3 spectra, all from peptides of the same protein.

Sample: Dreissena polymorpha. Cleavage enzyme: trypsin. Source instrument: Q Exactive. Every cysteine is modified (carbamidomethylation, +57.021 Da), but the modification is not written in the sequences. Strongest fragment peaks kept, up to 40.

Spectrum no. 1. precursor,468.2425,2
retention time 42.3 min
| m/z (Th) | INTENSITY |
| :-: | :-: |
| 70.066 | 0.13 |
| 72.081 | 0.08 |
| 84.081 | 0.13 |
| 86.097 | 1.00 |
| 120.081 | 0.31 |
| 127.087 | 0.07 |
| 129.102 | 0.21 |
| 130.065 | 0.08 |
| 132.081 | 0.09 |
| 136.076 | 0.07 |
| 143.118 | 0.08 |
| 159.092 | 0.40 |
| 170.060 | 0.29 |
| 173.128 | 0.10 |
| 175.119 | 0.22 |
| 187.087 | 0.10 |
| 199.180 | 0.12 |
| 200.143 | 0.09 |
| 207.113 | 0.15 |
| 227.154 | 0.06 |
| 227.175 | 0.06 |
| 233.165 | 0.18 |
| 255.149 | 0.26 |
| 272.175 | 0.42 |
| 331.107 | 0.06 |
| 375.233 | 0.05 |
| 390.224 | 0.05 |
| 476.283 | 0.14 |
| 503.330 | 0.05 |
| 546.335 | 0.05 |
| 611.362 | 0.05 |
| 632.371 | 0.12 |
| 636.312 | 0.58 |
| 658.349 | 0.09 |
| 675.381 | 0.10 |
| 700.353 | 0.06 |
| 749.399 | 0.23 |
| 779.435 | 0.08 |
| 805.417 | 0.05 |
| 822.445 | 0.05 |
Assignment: WICSTIR, very high
Explained peaks: 86.10 imm(L/I), 159.09 imm(W), 175.12 y1, 272.18 a2, 476.28 y4, 636.31 y5, 749.40 y6

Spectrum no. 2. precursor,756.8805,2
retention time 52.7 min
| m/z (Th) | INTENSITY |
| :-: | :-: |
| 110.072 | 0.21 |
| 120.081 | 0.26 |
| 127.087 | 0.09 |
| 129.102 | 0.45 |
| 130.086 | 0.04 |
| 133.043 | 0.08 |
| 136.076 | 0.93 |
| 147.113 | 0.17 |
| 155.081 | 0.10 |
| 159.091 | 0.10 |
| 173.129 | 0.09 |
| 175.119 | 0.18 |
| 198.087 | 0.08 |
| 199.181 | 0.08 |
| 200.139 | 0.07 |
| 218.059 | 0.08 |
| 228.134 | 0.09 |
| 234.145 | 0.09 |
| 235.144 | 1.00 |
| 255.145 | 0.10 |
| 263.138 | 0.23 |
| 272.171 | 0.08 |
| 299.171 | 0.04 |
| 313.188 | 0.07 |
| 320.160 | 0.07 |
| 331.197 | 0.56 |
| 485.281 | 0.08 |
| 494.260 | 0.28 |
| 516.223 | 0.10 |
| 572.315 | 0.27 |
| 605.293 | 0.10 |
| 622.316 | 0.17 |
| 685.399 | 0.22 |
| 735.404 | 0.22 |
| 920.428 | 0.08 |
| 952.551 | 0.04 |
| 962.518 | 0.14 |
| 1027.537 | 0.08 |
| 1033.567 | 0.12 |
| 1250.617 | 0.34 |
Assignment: YVGCANIIQYPSK, very high
Explained peaks: 129.10 y1-H2O, 130.09 y1-NH3, 133.04 imm(C(cam)), 136.08 imm(Y), 147.11 y1, 200.14 int. NI-CO, 218.06 int. GC, 228.13 int. NI, 234.15 y2, 235.14 a2, 263.14 b2, 299.17 int. ANI, 313.19 y3-H2O, 320.16 b3, 331.20 y3, 494.26 y4, 605.29 y5-NH3, 622.32 y5, 735.40 y6, 1033.57 y9, 1250.62 y11

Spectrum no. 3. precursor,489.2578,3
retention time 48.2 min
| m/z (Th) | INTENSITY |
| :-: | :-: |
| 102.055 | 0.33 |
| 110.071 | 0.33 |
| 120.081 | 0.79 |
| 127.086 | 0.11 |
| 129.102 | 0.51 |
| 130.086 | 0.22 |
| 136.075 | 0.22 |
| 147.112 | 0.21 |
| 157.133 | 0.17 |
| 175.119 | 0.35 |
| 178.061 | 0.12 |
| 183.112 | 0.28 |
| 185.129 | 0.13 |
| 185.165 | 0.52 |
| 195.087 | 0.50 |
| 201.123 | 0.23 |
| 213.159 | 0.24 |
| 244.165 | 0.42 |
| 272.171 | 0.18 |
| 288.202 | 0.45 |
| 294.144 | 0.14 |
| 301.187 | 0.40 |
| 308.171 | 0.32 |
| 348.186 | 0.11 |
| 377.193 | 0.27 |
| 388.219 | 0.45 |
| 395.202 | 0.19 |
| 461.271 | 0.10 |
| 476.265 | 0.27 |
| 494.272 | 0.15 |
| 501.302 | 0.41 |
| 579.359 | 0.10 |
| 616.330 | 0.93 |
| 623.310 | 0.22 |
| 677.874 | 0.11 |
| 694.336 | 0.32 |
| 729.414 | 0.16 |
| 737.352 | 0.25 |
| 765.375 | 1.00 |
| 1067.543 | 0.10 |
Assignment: GHLSVENIDLSGPK, very high
Explained peaks: 102.06 imm(E), 110.07 imm(H), 129.10 y1-H2O, 130.09 y1-NH3, 147.11 y1, 183.11 int. LS-H2O, 195.09 b2, 201.12 int. LS, 244.17 y2, 301.19 y3, 308.17 b3, 377.19 b4-H2O, 388.22 y4, 395.20 b4, 476.27 b5-H2O, 494.27 b5, 501.30 y5, 616.33 y6, 623.31 b6, 729.41 y7, 737.35 b7

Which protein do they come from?
Superoxide dismutase copper/zinc binding domain-containing protein (DPMN_165304, A0A9D4EWW4).

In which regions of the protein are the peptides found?
GHLSVENIDLSGPK (75-88), YVGCANIIQYPSK (260-272), WICSTIR (413-419).

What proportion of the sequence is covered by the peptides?
Covered residues: 34/1017 (3%).